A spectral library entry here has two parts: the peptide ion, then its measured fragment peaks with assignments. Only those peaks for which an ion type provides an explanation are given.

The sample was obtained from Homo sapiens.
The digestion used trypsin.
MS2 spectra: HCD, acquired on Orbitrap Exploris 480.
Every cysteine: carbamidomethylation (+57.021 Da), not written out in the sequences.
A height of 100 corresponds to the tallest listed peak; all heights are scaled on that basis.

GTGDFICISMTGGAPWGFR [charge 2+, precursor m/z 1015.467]
m/z 120.081 intensité 19 <immonium F>
m/z 131.082 intensité 2 <a2>
m/z 133.043 intensité 2 <immonium C(cam)>
m/z 159.077 intensité 8 <b2>
m/z 159.092 intensité 3 <immonium W>
m/z 175.119 intensité 16 <y1>
m/z 183.113 intensité 3 <int IS-H2O>
m/z 198.088 intensité 3 <b3-H2O>
m/z 201.124 intensité 2 <int IS>
m/z 216.098 intensité 2 <b3>
m/z 233.165 intensité 7 <int FI-CO>
m/z 235.108 intensité 2 <int DF-CO>
m/z 246.128 intensité 6 <int IC-CO>
m/z 261.160 intensité 2 <int FI>
m/z 263.102 intensité 2 <int DF>
m/z 274.103 intensité 5 <int TGD>
m/z 274.122 intensité 7 <int IC>
m/z 313.115 intensité 6 <b4-H2O>
m/z 320.124 intensité 6 <int GDF>
m/z 331.124 intensité 9 <b4>
m/z 379.210 intensité 7 <y3>
m/z 387.203 intensité 3 <int ICI>
m/z 421.192 intensité 3 <int FIC>
m/z 433.208 intensité 2 <int GDFI>
m/z 450.199 intensité 7 <a5>
m/z 460.182 intensité 12 <b5-H2O>
m/z 478.193 intensité 14 <b5>
m/z 563.282 intensité 7 <a6>
m/z 565.288 intensité 3 <y4>
m/z 573.267 intensité 9 <b6-H2O>
m/z 591.277 intensité 7 <b6>
m/z 645.315 intensité 8 <y5-NH3>
m/z 662.341 intensité 33 <y5>
m/z 723.311 intensité 3 <a7>
m/z 733.377 intensité 6 <y6>
m/z 751.309 intensité 3 <b7>
m/z 790.400 intensité 8 <y7>
m/z 846.381 intensité 3 <b8-H2O>
m/z 847.421 intensité 30 <y8>
m/z 948.469 intensité 36 <y9>
m/z 1079.509 intensité 27 <y10>
m/z 1148.526 intensité 3 <y11-H2O>
m/z 1166.541 intensité 100 <y11>
m/z 1262.594 intensité 3 <y12-NH3>
m/z 1279.625 intensité 40 <y12>
m/z 1421.640 intensité 4 <y13-H2O>
m/z 1422.640 intensité 5 <y13-NH3>
m/z 1439.656 intensité 90 <y13>
m/z 1552.740 intensité 23 <y14>
m/z 1699.809 intensité 3 <y15>
m/z 1700.806 intensité 4 <y15 13C>
Conf.: almost certain, 99%

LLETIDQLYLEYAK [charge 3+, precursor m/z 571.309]
m/z 129.102 intensité 16 <y1-H2O>
m/z 130.086 intensité 7 <y1-NH3>
m/z 136.076 intensité 100 <immonium Y>
m/z 147.113 intensité 17 <y1>
m/z 187.144 intensité 13 <int TI-CO>
m/z 197.128 intensité 5 <int TI-H2O>
m/z 199.181 intensité 38 <a2>
m/z 200.139 intensité 3 <y2-H2O>
m/z 201.123 intensité 3 <y2-NH3>
m/z 203.103 intensité 4 <int ET-CO>
m/z 213.087 intensité 9 <int ET-H2O>
m/z 215.139 intensité 14 <int TI>
m/z 218.150 intensité 20 <y2>
m/z 227.176 intensité 27 <b2>
m/z 229.118 intensité 6 <int ID>
m/z 231.098 intensité 6 <int ET>
m/z 235.108 intensité 2 <int YA>
m/z 242.150 intensité 3 <int QL>
m/z 243.134 intensité 17 <int LE>
m/z 244.093 intensité 12 <int DQ>
m/z 249.160 intensité 16 <int LY-CO>
m/z 265.118 intensité 4 <int EY-CO>
m/z 277.155 intensité 13 <int LY>
m/z 293.113 intensité 3 <int EY>
m/z 312.155 intensité 5 <int TID-H2O>
m/z 326.171 intensité 10 <int LET-H2O>
m/z 330.165 intensité 4 <int TID>
m/z 344.182 intensité 7 <int LET>
m/z 356.217 intensité 10 <b3>
m/z 357.177 intensité 11 <int IDQ>
m/z 364.150 intensité 2 <int EYA>
m/z 381.213 intensité 26 <y3>
m/z 393.705 intensité 3 <y6++>
m/z 406.197 intensité 19 <int YLE>
m/z 439.255 intensité 15 <b4-H2O>
m/z 457.266 intensité 17 <b4>
m/z 459.210 intensité 4 <int ETID>
m/z 470.260 intensité 4 <int IDQL>
m/z 477.234 intensité 5 <int LEYA>
m/z 492.244 intensité 8 <y4-H2O>
m/z 505.274 intensité 12 <y8-H2O++>
m/z 510.255 intensité 33 <y4>
m/z 519.281 intensité 3 <int LYLE>
m/z 552.338 intensité 11 <b5-H2O>
m/z 569.258 intensité 6 <int YLEY>
m/z 623.340 intensité 48 <y5>
m/z 667.367 intensité 4 <b6-H2O>
m/z 685.376 intensité 11 <b6>
m/z 786.403 intensité 78 <y6>
m/z 795.424 intensité 8 <b7-H2O>
m/z 813.434 intensité 7 <b7>
m/z 899.485 intensité 21 <y7>
m/z 926.516 intensité 4 <b8>
m/z 1010.518 intensité 6 <y8-NH3>
m/z 1027.541 intensité 3 <y8>
m/z 1125.547 intensité 3 <y9-NH3>
m/z 1142.570 intensité 9 <y9>
Conf.: almost certain, 99%